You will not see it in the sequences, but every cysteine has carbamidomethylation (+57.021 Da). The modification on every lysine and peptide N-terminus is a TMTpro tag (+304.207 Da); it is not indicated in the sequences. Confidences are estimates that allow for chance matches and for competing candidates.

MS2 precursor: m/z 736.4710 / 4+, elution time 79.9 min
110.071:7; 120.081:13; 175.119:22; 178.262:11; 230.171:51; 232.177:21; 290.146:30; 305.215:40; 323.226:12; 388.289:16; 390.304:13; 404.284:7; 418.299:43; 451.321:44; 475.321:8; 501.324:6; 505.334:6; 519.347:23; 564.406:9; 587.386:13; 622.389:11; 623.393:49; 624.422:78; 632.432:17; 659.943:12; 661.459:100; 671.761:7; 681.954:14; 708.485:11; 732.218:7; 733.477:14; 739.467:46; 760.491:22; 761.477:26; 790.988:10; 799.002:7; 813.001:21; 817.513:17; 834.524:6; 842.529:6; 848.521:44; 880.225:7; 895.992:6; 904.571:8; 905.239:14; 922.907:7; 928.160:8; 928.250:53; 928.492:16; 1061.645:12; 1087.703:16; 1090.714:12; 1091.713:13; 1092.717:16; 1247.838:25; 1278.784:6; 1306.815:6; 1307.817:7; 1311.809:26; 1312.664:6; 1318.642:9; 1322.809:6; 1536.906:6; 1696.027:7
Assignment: LTIQGLKDFAPGKPLK
ID confidence: confident
Could also be: -
Calculated monoisotopic mass: 2941.8475 Da
Explained intensity: 55%
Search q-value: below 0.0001
Protein: Aconitate hydratase, mitochondrial (Aco2, Q99KI0)
Residues: 724-739
Protein's organism: Mus musculus
Neutral mass: 2941.855 Da
Fragment ions:
120.081 imm(F)
305.215 intact tag
390.304 a1
418.299 b1
451.321 y1
519.347 b2
564.406 y2
587.386 int(PGK)
624.422 y6²⁺
632.432 b3
659.943 y7²⁺
661.459 y3
671.761 y10³⁺
681.954 b7²⁺
732.218 p-NH3⁴⁺
733.477 y8²⁺
739.467 b8²⁺
760.491 b4
761.477 b13³⁺
790.988 y9²⁺
813.001 b9²⁺
817.513 b5
842.529 y15³⁺
848.521 b10²⁺
1247.838 y6
1696.027 b10

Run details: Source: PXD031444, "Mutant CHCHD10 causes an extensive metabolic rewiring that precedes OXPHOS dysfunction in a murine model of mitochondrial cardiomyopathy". This sample is of Mus musculus origin. Sample conditions: material: heart. Protease used: trypsin. Fragmentation: HCD; instrument: Orbitrap Fusion Lumos.